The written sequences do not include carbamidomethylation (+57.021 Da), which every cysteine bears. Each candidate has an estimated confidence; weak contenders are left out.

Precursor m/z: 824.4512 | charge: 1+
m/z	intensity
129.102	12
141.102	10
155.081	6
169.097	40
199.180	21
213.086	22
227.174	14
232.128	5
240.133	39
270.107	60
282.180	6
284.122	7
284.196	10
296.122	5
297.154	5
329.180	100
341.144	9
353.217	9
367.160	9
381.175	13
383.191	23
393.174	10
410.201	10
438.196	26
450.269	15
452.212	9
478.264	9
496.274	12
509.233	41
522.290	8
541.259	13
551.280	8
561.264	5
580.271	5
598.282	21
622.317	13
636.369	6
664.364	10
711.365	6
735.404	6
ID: LLGPDPAAA
Posterior probability: 0.99
Mods: none
Molecular formula: C37H61N9O12
Precursor error: -0.1 ppm
Explained intensity: 61%
Bonds covered: 7 of 8
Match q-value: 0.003
Neutral mass: 823.444 Da
Residues the ladder does not order: P4-D5
Labelled peaks: 199.18 = a2+ | 227.17 = b2+ | 232.13 = y3+ | 240.13 = internal PAA | 270.11 = internal GPD | 284.12 = internal DPA | 284.20 = b3+ | 329.18 = y4+ | 367.16 = internal GPDP | 381.18 = internal PDPA | 383.19 = internal LGPD | 452.21 = internal PDPAA | 478.26 = b5-H2O+ | 496.27 = b5+ | 541.26 = y6+ | 580.27 = y7-H2O+ | 598.28 = y7+ | 636.37 = a7+ | 664.36 = b7+ | 711.37 = y8+ | 735.40 = b8+

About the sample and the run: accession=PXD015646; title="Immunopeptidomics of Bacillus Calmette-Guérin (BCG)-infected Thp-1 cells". Experimental condition: organism: Homo sapiens infected with Mycobacterium bovis BCG; strain: THP-1; material: macrophage-like cells (PMA-differentiated); treatment: infection with BCG-GFP; extract: HLA class I-bound peptides (W6/32 immunoprecipitation); fraction: pooled even HPLC fractions. These peptides were analyzed without prior protease digestion. The experiment used Orbitrap Fusion Lumos as its mass spectrometer.